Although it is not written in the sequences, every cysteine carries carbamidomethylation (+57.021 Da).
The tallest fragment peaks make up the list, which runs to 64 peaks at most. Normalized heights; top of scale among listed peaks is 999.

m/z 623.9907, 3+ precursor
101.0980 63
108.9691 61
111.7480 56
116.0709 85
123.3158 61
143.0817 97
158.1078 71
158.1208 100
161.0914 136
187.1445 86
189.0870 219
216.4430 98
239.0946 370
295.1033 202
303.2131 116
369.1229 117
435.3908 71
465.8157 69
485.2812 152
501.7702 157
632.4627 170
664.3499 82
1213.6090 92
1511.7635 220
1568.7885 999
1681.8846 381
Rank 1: STIGGQIMFLTGM[Oxidation]VDKR (55%); or STIGGQIMYLTGMVDKR (25%); or STIGGQIM[Oxidation]FLTGMVDKR (10%)
Precursor neutral mass: 1868.950 Da
Peak annotations (top candidate): 161.0914 is a2, 189.0870 is b2, 303.2131 is y2, 664.3499 is y5, 1213.6090 is y10, 1511.7635 is y13, 1568.7885 is y14, 1681.8846 is y15

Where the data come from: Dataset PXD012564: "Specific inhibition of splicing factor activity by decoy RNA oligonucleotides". This one is from Homo sapiens. Conditions of this sample: strain: HEK293; material: nuclear extract; extract: biotinylated RNA oligonucleotide pull-down. Protein digestion was performed with trypsin. Instrument: Q Exactive. Note that fragments of known charge are reported as if singly charged.